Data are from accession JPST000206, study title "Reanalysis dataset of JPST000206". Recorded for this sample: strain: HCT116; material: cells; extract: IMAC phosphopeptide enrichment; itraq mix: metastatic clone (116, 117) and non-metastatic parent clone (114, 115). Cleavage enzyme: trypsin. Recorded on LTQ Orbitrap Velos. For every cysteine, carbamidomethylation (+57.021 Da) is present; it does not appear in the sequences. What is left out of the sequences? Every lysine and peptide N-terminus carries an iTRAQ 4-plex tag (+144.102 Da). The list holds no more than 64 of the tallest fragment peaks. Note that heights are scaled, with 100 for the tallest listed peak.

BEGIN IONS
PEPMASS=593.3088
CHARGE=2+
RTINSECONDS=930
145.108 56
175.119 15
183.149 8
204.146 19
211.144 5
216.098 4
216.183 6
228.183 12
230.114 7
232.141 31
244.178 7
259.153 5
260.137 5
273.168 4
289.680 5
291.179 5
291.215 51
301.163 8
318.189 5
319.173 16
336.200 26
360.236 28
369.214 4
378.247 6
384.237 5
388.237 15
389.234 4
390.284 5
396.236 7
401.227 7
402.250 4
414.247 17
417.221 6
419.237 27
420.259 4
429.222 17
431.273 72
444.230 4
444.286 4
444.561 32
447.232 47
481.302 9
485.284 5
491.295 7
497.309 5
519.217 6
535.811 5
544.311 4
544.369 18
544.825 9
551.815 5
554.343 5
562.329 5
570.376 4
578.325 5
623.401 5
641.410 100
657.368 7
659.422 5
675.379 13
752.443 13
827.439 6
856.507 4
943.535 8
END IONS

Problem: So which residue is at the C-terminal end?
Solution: Lysine [K].

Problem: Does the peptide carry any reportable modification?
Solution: Yes, record phosphorylation on S7.

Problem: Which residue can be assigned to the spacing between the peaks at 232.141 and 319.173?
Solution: The two peaks differ by 87.032; this matches serine (S), residue mass 87.032.

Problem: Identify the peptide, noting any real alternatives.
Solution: SSQPLAS(+79.97)K
Est. probability: 0.99

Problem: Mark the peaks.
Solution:
y1 291.215
b1 232.141
b2 319.173
b3 447.232
b5 657.368
y2-H3PO4 360.236
y3-H3PO4 431.273
y5-H3PO4 641.410
y7-H3PO4 856.507
b2-H2O 301.163
b3-H2O 429.222
a1 204.146
a2 291.179
a3 419.237
internal PL-CO 183.149
internal PL 211.144
internal SQ 216.098
intact tag 145.108